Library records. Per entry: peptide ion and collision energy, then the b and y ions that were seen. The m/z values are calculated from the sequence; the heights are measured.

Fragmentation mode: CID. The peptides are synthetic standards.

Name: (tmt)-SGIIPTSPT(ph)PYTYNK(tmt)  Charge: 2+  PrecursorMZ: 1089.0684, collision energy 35
<pre>
317.202,10 b1;
374.224,70 b2;
376.276,60 y1;
487.308,290 b3;
490.319,40 y2;
598.284,10 y7^2;
600.392,660 b4;
653.382,60 y3;
697.445,10 b5;
740.850,30 y10^2;
754.430,70 y4;
789.376,20 y11^2;
798.492,70 b6;
845.918,30 y12^2;
885.524,180 b7;
902.460,20 y13^2;
917.493,30 y5;
930.971,30 y14^2;
982.577,20 b8;
1014.546,1000 y6;
1163.591,30 b9;
1195.560,70 y7;
1292.613,100 y8;
1379.645,30 y9;
1423.707,10 b11;
1480.692,150 y10;
1577.745,240 y11;
1690.829,30 y12;
1801.861,20 b14;
1860.935,10 y14
</pre>

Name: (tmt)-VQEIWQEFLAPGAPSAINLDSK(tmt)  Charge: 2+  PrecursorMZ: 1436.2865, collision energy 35
<pre>
457.297,30 b2;
463.308,100 y2;
586.340,20 b3;
699.424,70 b4;
805.462,30 y5;
885.503,70 b5;
930.009,20 y16^2;
989.583,80 y7;
1013.562,80 b6;
1076.615,20 y8;
1142.604,220 b7;
1143.620,40 y19^2;
1173.668,250 y9;
1244.705,50 y10;
1289.673,330 b8;
1301.726,140 y11;
1398.779,1000 y12;
1402.757,360 b9;
1469.816,220 y13;
1473.794,700 b10;
1582.900,60 y14;
1698.905,60 b13;
1729.969,120 y15;
1859.011,20 y16
</pre>

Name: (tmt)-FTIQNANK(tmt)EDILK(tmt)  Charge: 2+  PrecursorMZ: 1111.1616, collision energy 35
<pre>
376.276,410 y1;
377.239,170 b1;
478.286,110 b2;
489.360,220 y2;
591.370,160 b3;
602.444,620 y3;
659.411,120 y7^2;
688.409,90 b8^2;
694.929,70 y8^2;
717.471,240 y4;
719.429,320 b4;
751.951,230 y9^2;
810.443,690 b10^2;
815.980,230 y10^2;
833.472,280 b5;
846.513,260 y5;
866.985,160 b11^2;
872.522,130 y11^2;
904.509,120 b6;
923.046,260 y12^2;
923.527,520 b12^2;
1018.552,170 b7;
1203.771,50 y6;
1317.814,200 y7;
1375.810,160 b8;
1388.851,220 y8;
1502.894,230 y9;
1504.852,160 b9;
1619.879,1000 b10;
1630.953,200 y10;
1732.963,180 b11;
1744.037,210 y11;
1845.085,130 y12;
1846.047,390 b12
</pre>

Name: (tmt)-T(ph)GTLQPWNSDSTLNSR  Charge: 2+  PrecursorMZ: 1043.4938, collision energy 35
<pre>
376.194,110 y3;
411.184,100 b1;
489.278,50 y4;
569.253,30 b3;
590.326,30 y5;
638.799,30 y11^2;
677.358,580 y6;
682.337,60 b4;
702.829,20 y12^2;
759.371,10 y13^2;
792.385,200 y7;
810.396,470 b5;
838.405,20 y15^2;
879.417,100 y8;
907.449,120 b6;
993.460,250 y9;
1093.528,40 b7;
1179.539,50 y10;
1207.571,40 b8;
1276.592,1000 y11;
1294.603,30 b9;
1404.650,100 y12;
1409.630,170 b10;
1496.662,10 b11;
1517.734,80 y13;
1597.710,10 b12;
1618.782,20 y14;
1675.803,230 y15;
1710.794,20 b13;
1824.837,10 b14;
1911.869,20 b15
</pre>

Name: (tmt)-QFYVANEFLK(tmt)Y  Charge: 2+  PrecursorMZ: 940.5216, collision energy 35
<pre>
358.229,170 b1;
505.297,150 b2;
539.339,160 y2;
606.845,10 y8^2;
652.423,100 y3;
668.361,310 b3;
688.377,20 y9^2;
761.911,20 y10^2;
767.429,300 b4;
799.492,200 y4;
838.466,160 b5;
849.985,1000 b10^2;
928.534,50 y5;
952.509,60 b6;
1042.577,150 y6;
1081.552,150 b7;
1113.614,300 y7;
1212.683,180 y8;
1228.620,110 b8;
1341.704,140 b9;
1375.746,120 y9;
1522.814,130 y10
</pre>

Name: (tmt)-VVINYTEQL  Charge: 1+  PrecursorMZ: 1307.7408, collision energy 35
<pre>
428.307,150 b2;
490.251,20 y4;
541.391,210 b3;
655.434,350 b4;
818.497,450 b5;
880.441,20 y7;
919.545,380 b6;
979.509,20 y8;
1048.588,770 b7;
1176.646,1000 b8
</pre>

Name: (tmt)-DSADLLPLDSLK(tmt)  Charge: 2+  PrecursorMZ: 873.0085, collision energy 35
<pre>
345.197,90 b1;
376.276,250 y1;
432.229,40 b2;
489.360,90 y2;
503.266,60 b3;
507.823,10 y7^2;
576.392,660 y3;
618.293,730 b4;
657.398,10 y10^2;
691.419,80 y4;
700.914,10 y11^2;
731.377,370 b5;
804.503,30 y5;
844.461,1000 b6;
901.556,870 y6;
941.514,20 b7;
1014.640,150 y7;
1054.598,50 b8;
1127.724,420 y8;
1169.625,410 b9;
1242.751,60 y9;
1256.657,90 b10;
1313.788,30 y10;
1369.741,100 b11;
1400.820,60 y11
</pre>

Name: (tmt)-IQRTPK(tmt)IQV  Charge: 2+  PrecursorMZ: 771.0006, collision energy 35
<pre>
343.254,48 b1;
471.313,36 b2;
535.848,12 y7^2;
591.890,313 b6^2;
599.877,48 y8^2;
627.414,120 b3;
648.432,470 b7^2;
712.461,1000 b8^2;
716.487,12 y4;
728.462,72 b4;
813.540,205 y5;
914.587,96 y6;
1070.688,24 y7;
1182.772,36 b6;
1198.747,60 y8;
1295.856,24 b7
</pre>

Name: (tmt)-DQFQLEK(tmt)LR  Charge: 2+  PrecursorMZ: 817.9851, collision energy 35
<pre>
345.197,160 b1;
473.256,90 b2;
581.861,20 y7^2;
620.324,60 b3;
645.890,1000 y8^2;
674.387,70 b7^2;
730.929,120 b8^2;
748.383,130 b4;
774.503,100 y4;
861.467,50 b5;
887.588,80 y5;
990.509,200 b6;
1015.646,70 y6;
1162.715,90 y7;
1290.773,150 y8;
1347.767,40 b7;
1460.851,120 b8
</pre>

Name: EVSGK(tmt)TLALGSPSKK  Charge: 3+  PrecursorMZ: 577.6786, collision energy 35
<pre>
229.118,47 b2;
230.150,116 y4^2;
302.177,23 y6^2;
316.150,47 b3;
358.719,209 y7^2;
373.172,47 b4;
394.237,47 y8^2;
416.242,70 b6^2;
450.779,233 y9^2;
459.293,23 y4;
472.784,419 b7^2;
501.303,814 y10^2;
508.303,465 b8^2;
546.325,1000 y5;
564.845,488 b9^2;
593.356,116 b10^2;
603.346,140 y6;
636.872,23 b11^2;
679.932,23 y11^2;
685.398,23 b12^2;
708.443,675 y12^2;
716.430,419 y7;
728.914,23 b13^2;
751.959,791 y13^2;
787.467,488 y8;
792.962,23 b14^2;
801.493,47 y14^2;
831.477,186 b6;
1015.599,47 b8
</pre>

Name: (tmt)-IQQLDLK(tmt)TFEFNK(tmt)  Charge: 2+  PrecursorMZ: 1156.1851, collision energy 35
<pre>
343.254,50 b1;
376.276,100 y1;
471.313,110 b2;
490.319,70 y2;
599.371,150 b3;
637.387,210 y3;
649.416,20 b7^2;
686.405,30 y7^2;
699.940,20 b8^2;
712.456,140 b4;
742.948,540 y8^2;
766.430,100 y4;
773.474,30 b9^2;
800.461,50 y9^2;
827.482,1000 b5;
837.995,100 b10^2;
857.003,40 y10^2;
911.529,80 b11^2;
913.498,140 y5;
921.032,70 y11^2;
940.567,100 b6;
968.551,180 b12^2;
985.062,170 y12^2;
1014.546,320 y6;
1297.824,290 b7;
1371.804,210 y7;
1398.872,100 b8;
1484.888,910 y8;
1545.940,80 b9;
1599.915,270 y9;
1674.983,310 b10;
1712.999,100 y10;
1822.052,100 b11;
1841.057,50 y11;
1936.094,110 b12;
1969.116,100 y12
</pre>

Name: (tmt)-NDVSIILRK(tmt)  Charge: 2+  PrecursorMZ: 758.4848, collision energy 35
<pre>
344.213,130 b1;
376.276,370 y1;
436.318,20 y5^2;
459.240,860 b2;
479.834,40 y6^2;
529.368,1000 y7^2;
532.377,60 y2;
558.308,180 b3;
570.851,170 b8^2;
586.882,100 y8^2;
645.341,290 b4;
871.509,230 b6;
958.661,330 y6;
984.593,100 b7;
1057.729,730 y7;
1140.694,260 b8;
1172.756,110 y8
</pre>

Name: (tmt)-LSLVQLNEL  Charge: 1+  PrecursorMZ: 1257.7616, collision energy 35
<pre>
430.286,140 b2;
543.370,270 b3;
616.330,10 y5;
642.439,500 b4;
770.497,780 b5;
883.581,620 b6;
915.515,20 y8;
997.624,460 b7;
1126.667,1000 b8
</pre>

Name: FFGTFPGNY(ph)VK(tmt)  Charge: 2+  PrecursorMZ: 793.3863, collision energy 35
<pre>
295.144,20 b2;
352.166,10 b3;
376.276,400 y1;
453.213,30 b4;
475.344,60 y2;
493.749,350 y6^2;
567.283,160 y7^2;
600.282,110 b5;
617.807,20 y8^2;
646.318,60 y9^2;
718.374,60 y3;
719.852,40 y10^2;
754.356,350 b7;
832.417,30 y4;
868.399,10 b8;
889.438,70 y5;
986.491,1000 y6;
1111.428,20 b9;
1133.559,40 y7;
1210.497,320 b10
</pre>